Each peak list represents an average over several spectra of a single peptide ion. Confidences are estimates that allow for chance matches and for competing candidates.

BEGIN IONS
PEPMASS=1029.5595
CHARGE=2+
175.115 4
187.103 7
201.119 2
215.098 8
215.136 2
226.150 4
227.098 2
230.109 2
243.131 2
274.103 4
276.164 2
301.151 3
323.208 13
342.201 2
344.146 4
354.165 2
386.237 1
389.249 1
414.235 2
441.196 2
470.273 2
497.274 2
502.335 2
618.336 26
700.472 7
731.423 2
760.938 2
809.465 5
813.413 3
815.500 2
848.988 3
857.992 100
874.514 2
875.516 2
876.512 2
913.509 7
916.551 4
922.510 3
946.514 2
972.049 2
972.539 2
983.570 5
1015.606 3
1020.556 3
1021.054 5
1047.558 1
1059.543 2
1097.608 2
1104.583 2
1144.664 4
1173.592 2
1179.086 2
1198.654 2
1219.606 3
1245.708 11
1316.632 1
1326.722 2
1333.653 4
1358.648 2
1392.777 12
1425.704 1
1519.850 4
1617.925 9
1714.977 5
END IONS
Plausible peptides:
* DVEPPKFTEVTDVVLITR 0.99
Chemical formula: C93H152N22O30
Residues the ladder does not order: T17-R18
Peak labels:
857.992: y15++
323.208: internal-PPK
1392.777: y12+
1245.708: y11+
1617.925: y14+
913.509: y16-H2O++
700.472: y6+
1021.054: precursor-NH3++
809.465: y14++
1714.977: y15+
916.551: y8+
344.146: b3+
1144.664: y10+
1020.556: precursor-H2O++
813.413: b7+
1015.606: y9+
922.510: y16++
848.988: y15-H2O++
276.164: y2+
972.539: y17++ M+1
470.273: internal-PPKF
760.938: y13++
502.335: y4+
1358.648: b12+
441.196: b4+
815.500: y7+
215.136: internal-IT
972.049: y17++
389.249: y3+

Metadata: Origin (species): Escherichia coli. Fragmentation used: HCD.